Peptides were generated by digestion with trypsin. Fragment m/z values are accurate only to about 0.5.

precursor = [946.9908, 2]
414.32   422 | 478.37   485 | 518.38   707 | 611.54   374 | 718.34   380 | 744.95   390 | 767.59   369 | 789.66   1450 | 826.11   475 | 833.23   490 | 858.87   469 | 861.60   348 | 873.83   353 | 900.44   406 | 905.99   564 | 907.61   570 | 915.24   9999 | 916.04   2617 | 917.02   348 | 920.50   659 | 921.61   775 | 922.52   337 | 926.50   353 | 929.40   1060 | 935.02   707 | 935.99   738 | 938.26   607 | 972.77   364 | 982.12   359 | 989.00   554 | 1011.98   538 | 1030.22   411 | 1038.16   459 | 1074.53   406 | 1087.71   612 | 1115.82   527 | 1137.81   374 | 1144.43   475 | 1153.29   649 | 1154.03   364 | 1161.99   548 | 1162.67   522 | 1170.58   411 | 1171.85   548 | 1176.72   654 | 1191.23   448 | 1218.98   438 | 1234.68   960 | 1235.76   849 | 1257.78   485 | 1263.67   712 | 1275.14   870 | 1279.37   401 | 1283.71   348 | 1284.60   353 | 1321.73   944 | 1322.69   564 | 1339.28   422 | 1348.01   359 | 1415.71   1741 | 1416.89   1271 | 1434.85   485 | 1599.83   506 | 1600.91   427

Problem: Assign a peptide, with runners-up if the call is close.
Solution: LMDVISPTDKTVDALM[Oxidation]K - very strong

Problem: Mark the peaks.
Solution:
ion	m/z
y4	478.37
y14(2+)	767.59
y8	921.61
y8+i	922.52
y11	1234.68
y11+i	1235.76
b12-NH3	1283.71
b12-NH3+i	1284.60
y12	1321.73
y12+i	1322.69
b13	1415.71
b13+i	1416.89
y13	1434.85
b15	1599.83
b15+i	1600.91

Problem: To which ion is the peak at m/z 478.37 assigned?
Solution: Assignment for m/z 478.37: y4, i.e. the last 4 residues (ALMK), charge 1+.

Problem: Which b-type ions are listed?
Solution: b13 and b15.

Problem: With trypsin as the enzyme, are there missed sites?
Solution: 1 (after K10).